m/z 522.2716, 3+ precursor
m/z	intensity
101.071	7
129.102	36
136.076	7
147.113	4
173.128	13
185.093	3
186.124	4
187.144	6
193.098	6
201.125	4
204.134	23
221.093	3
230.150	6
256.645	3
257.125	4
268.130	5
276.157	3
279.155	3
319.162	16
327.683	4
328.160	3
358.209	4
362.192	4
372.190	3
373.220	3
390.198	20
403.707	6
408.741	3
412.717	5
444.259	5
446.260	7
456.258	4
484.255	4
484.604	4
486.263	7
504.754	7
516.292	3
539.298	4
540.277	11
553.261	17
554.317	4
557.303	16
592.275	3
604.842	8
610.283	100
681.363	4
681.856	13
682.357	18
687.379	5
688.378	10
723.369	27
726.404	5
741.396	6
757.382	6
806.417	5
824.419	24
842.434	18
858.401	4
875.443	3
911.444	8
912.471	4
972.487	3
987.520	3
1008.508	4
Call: TKQQAPSTIGYADGK
Est. probability: 0.99
Alternatives: nothing close
Explained intensity: 74%
Backbone bonds with an ion: 13 of 14
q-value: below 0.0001
Protein: Superoxide dismutase (Amuc_1592, B2ULM5)
Position in protein: 2-16
Organism: Akkermansia muciniphila
Order not fixed by the main ion series: T1-K2
Interpreted peaks: 101.071 Imm-Q, 129.102 y1-H2O, 136.076 Imm-Y, 147.113 y1, 185.093 int(PS), 186.124 y2-H2O, 193.098 int(GY-CO), 204.134 y2, 221.093 int(GY), 230.150 b2, 257.125 int(QQ), 268.130 y5-H2O²⁺, 279.155 b5²⁺, 319.162 y3, 327.683 b6²⁺, 328.160 int(QQA), 358.209 b3, 362.192 y7²⁺, 372.190 y4-H2O, 390.198 y4, 403.707 y8-H2O²⁺, 412.717 y8²⁺, 456.258 int(KQQA), 486.263 b4, 504.754 y10²⁺, 539.298 b5-H2O, 540.277 y11²⁺, 553.261 y5, 557.303 b5, 592.275 y6-H2O, 610.283 y6, 723.369 y7, 741.396 b7, 806.417 y8-H2O, 824.419 y8, 842.434 b8, 911.444 y9, 1008.508 y10

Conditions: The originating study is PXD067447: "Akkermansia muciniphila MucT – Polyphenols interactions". The sample was prepared from Akkermansia muciniphila ATCC BAA-835. Recorded for this sample: strain: MucT (ATCC BAA-835); material: cells; medium: basal medium; treatment: vehicle control; time: 12 h. The peptides result from digestion with trypsin. Mass spectrometer Orbitrap Exploris 480, fragmentation HCD.